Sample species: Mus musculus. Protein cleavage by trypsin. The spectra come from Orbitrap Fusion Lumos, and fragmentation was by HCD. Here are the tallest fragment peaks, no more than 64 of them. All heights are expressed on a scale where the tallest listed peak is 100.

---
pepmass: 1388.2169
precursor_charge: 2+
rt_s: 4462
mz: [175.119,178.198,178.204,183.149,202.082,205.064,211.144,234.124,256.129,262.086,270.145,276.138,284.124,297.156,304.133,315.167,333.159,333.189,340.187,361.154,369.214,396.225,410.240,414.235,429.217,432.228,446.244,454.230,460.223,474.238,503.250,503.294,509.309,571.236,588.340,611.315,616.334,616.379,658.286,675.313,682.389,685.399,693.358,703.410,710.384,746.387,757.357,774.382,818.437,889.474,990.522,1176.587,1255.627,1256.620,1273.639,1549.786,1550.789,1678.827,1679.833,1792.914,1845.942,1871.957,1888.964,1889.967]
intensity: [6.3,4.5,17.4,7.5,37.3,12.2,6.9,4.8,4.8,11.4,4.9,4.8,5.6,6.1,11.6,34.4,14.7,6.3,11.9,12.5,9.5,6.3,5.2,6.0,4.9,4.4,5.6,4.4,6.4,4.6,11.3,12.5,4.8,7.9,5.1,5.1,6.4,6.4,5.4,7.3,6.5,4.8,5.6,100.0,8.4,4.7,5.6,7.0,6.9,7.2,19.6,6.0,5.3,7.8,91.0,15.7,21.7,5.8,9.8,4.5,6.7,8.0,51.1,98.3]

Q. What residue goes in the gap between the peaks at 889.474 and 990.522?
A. For a gap of 101.048, the match is threonine (T), with residue mass 101.048.

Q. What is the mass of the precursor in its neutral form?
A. 2774.419 Da, i.e. (m/z − 1.00728) × 2.

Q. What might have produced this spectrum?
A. SNLVGM[+15.9949]GVIPLEYLPGETADSLGLTGR (99%)

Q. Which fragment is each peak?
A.
175.119: y1
183.149: internal-IP-CO
202.082: b2
205.064: internal-GM[+15.9949]
211.144: internal-IP
262.086: internal-GM[+15.9949]G
284.124: internal-PGE
297.156: b3-H2O
304.133: internal-VGM[+15.9949]
315.167: b3
333.189: y3
340.187: internal-PLE
361.154: internal-VGM[+15.9949]G
396.225: b4-H2O
414.235: b4
454.230: b5-NH3
503.250: internal-PLEY
503.294: y5
571.236: internal-PGETAD
611.315: b7-CH4SO
616.334: internal-PLEYL
616.379: y6
658.286: b7-NH3
675.313: b7
685.399: y7-H2O
703.410: y7
710.384: b8-CH4SO
746.387: a8
757.357: b8-NH3
774.382: b8
818.437: y8
889.474: y9
990.522: y10
1176.587: y12
1255.627: y13-H2O
1256.620: y13-NH3
1273.639: y13
1549.786: y15
1550.789: y15 M+1
1678.827: y16
1679.833: y16 M+1
1888.964: y18
1889.967: y18 M+1

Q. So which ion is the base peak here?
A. The annotation at m/z 703.410 is y7, which stands for the last 7 residues (SLGLTGR), charge 1+.